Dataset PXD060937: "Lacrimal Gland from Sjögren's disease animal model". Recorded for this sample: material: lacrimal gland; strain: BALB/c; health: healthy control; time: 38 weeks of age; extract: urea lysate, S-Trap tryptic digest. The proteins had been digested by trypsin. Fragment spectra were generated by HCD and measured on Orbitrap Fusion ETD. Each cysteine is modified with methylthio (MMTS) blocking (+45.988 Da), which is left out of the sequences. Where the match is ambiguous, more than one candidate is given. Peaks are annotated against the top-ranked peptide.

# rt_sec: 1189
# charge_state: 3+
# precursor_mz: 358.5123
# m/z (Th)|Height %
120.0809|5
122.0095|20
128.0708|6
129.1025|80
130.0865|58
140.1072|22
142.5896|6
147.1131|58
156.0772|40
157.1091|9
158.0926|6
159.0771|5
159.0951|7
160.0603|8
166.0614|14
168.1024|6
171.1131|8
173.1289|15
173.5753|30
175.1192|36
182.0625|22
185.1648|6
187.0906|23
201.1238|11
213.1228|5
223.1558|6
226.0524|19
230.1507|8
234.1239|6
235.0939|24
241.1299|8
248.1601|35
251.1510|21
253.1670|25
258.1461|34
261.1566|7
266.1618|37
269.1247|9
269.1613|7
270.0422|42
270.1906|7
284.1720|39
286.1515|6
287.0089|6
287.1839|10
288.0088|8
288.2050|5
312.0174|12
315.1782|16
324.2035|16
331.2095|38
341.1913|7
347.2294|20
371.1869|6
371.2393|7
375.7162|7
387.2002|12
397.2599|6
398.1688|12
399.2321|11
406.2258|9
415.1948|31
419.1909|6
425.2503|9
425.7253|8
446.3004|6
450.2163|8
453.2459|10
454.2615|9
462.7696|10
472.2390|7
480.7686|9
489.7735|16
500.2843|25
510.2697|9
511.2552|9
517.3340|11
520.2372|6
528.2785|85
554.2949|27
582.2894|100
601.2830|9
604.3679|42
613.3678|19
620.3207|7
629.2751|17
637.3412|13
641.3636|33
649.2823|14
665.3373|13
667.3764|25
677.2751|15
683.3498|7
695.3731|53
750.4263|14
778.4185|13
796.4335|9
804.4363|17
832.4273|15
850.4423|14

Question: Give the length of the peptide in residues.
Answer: The peptide is 8 residues long.

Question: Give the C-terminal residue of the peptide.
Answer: Lysine (K).

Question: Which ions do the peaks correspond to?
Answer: 129.1025 is y1-H2O+; 147.1131 is y1+; 130.0865 is y1-NH3+; 284.1720 is y2+; 266.1618 is y2-H2O+; 235.0939 is a2+; 122.0095 is a1+; 677.2751 is b5+; 649.2823 is a5+; 462.7696 is y7++; 406.2258 is y6++; 397.2599 is y3+; 142.5896 is y2++; 419.1909 is b3+

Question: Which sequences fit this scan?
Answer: CLREEIHK
Confidence: confident, 99%

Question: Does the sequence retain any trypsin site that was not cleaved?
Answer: After R3; 1 in total.

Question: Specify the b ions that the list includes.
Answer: b3 and b5.